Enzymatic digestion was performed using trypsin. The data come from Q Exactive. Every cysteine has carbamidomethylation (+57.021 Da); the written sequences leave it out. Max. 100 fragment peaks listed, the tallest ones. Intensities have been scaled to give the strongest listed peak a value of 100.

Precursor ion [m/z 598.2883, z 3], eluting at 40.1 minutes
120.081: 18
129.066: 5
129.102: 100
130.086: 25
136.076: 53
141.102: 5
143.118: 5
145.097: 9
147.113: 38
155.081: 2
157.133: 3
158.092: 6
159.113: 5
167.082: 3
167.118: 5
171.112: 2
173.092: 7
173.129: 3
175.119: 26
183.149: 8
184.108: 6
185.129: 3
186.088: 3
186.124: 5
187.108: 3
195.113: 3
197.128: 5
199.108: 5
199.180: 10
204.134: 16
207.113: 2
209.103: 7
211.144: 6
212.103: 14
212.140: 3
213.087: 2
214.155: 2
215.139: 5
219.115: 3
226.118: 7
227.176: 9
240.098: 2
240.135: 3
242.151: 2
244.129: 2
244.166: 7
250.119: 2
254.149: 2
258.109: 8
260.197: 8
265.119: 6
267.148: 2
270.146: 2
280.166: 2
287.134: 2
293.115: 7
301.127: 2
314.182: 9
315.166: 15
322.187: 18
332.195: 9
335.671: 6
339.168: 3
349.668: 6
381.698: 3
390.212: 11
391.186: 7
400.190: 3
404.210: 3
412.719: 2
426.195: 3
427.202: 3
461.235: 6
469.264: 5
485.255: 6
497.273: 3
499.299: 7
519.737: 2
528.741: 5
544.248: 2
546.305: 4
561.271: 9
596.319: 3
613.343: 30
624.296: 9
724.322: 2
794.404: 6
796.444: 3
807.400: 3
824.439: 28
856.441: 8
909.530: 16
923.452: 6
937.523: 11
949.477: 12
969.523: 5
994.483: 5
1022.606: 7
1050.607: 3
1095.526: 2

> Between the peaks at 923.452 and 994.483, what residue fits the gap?
It works out to 71.031, which fits alanine (A) (residue mass 71.037).

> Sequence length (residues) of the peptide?
Peptide length = 16 residues.

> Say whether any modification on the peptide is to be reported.
Yes: oxidation on M2.

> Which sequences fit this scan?
KM(+15.99)VDAHTAEGLYEQGK
Certainty: 0.99
Next best: -

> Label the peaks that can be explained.
129.102 = y(1)-H2O+, 136.076 = immonium Y, 147.113 = y(1)+, 130.086 = y(1)-NH3+, 204.134 = y(2)+, 315.166 = y(3)-NH3+, 314.182 = y(3)-H2O+, 561.271 = b(5)+, 332.195 = y(3)+, 624.296 = y(5)+, 258.109 = int(AEG), 391.186 = b(7)-H2O++, 349.668 = b(6)++, 461.235 = y(4)+, 794.404 = y(7)+, 923.452 = y(8)+, 186.124 = y(2)-H2O+, 528.741 = b(10)++, 994.483 = y(9)+, 212.140 = b(2)-CH4SO+, 427.202 = b(8)-NH3++, 187.108 = y(2)-NH3+, 400.190 = b(7)++, 497.273 = b(5)-CH4SO+, 240.098 = int(AEG-H2O), 544.248 = b(5)-NH3+, 519.737 = b(10)-H2O++, 1095.526 = y(10)+